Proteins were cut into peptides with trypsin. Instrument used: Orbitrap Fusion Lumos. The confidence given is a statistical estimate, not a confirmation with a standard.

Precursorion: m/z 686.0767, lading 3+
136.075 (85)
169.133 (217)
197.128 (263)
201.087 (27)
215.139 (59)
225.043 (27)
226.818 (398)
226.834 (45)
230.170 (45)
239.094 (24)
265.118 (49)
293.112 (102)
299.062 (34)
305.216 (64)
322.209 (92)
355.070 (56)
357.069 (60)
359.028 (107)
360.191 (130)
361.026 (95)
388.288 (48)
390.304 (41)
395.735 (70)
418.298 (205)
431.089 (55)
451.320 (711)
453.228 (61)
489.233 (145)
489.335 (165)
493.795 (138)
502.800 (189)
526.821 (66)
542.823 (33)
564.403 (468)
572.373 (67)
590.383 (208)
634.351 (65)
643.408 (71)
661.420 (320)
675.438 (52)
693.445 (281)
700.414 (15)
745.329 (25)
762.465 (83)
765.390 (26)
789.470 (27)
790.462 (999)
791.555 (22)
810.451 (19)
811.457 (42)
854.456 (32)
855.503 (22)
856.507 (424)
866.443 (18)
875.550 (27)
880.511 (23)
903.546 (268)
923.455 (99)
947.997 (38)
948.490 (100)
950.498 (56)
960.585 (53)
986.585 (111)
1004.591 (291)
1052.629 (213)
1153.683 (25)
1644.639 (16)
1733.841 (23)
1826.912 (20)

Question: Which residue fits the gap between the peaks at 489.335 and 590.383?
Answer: They sit 101.048 apart, and that matches threonine (T) (residue mass 101.048).

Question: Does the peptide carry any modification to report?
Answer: Yes, it is modified: a TMTpro tag on the N-terminus and a TMTpro tag on K13.

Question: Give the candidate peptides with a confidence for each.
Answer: [+304.2071]-IATAEITPVYEIK[+304.2071]
How sure: 99%

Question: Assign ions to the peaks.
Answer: [(136.075, "imm. Y"), (169.133, "internal-PV-CO"), (197.128, "internal-PV"), (201.087, "internal-AE"), (215.139, "internal-IT"), (265.118, "internal-YE-CO"), (293.112, "internal-YE"), (305.216, "intact tag"), (360.191, "internal-PVY"), (390.304, "a1"), (418.298, "b1"), (451.320, "y1"), (489.233, "internal-PVYE"), (489.335, "b2"), (526.821, "y6 2+"), (564.403, "y2"), (572.373, "b3-H2O"), (590.383, "b3"), (643.408, "b4-H2O"), (661.420, "b4"), (675.438, "y3-H2O"), (693.445, "y3"), (762.465, "a5"), (790.462, "b5"), (811.457, "y12-NH3 2+"), (856.507, "y4"), (875.550, "a6"), (903.546, "b6"), (986.585, "b7-H2O"), (1004.591, "b7"), (1052.629, "y6"), (1153.683, "y7")]

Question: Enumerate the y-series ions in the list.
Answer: y1, y2, y3, y4, y6 and y7.

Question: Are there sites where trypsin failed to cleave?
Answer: No site was missed.

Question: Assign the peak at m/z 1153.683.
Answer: The peak at m/z 1153.683 is the ion y7, which here means the last 7 residues (TPVYEIK), charge 1+.